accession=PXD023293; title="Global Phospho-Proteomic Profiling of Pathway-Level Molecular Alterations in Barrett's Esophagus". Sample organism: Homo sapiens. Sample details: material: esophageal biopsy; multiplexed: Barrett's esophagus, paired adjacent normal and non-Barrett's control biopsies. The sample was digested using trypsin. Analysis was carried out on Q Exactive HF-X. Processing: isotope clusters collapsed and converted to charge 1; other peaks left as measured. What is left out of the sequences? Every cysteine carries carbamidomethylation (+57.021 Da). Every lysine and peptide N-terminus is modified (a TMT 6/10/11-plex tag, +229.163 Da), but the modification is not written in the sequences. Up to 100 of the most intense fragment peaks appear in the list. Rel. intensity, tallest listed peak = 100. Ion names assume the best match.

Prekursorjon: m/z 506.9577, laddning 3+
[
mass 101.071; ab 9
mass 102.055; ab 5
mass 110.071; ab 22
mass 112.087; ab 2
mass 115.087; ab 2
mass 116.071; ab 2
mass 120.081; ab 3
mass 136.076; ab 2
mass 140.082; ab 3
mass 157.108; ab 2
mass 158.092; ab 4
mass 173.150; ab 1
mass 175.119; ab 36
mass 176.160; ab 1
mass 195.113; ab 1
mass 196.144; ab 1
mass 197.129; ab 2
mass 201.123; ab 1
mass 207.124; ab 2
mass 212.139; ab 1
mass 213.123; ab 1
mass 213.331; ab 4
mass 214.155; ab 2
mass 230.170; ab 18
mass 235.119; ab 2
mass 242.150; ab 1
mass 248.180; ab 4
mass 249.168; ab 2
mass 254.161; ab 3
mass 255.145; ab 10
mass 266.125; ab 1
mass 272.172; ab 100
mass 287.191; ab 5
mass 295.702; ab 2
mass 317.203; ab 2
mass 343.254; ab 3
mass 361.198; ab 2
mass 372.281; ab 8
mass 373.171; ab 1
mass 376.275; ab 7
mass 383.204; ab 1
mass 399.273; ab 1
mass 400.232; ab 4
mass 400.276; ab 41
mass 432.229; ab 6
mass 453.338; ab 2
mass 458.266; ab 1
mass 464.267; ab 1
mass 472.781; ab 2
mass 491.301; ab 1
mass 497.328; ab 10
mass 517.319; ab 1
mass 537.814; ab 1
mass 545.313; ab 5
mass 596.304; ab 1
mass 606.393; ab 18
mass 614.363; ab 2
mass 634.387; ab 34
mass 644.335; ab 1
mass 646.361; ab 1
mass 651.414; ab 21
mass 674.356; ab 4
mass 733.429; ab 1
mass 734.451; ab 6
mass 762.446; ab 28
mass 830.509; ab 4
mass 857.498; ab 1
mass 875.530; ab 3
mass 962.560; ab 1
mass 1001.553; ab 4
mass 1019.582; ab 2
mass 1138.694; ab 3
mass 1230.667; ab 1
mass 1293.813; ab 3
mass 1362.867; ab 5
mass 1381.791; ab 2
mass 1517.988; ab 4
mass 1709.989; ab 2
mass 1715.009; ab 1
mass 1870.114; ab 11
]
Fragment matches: 101.071 [immonium Q], 110.071 [immonium H], 112.087 [immonium R-NH3], 157.108 [y1-H2O], 158.092 [y1-NH3], 175.119 [y1], 201.123 [internal-LS], 207.124 [internal-PH-CO], 214.155 [internal-QL-CO], 230.170 [intact tag], 235.119 [internal-PH], 242.150 [internal-QL], 254.161 [y2-H2O], 255.145 [y2-NH3], 266.125 [internal-HQ], 272.172 [y2], 287.191 [b1], 372.281 [a2], 373.171 [internal-SGLD], 400.276 [b2], 472.781 [b7-H2O(2+)], 497.328 [b3], 606.393 [a4], 634.387 [b4], 644.335 [y6], 734.451 [a5], 762.446 [b5], 875.530 [b6], 962.560 [b7], 1019.582 [b8], 1230.667 [b10-NH3]
Top candidate: GLPHQLSGLDPR - confident
Modified residues: only the fixed ones
Matched intensity: 72%
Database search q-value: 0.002
Species: Homo sapiens
Order taken from the database: L9-D10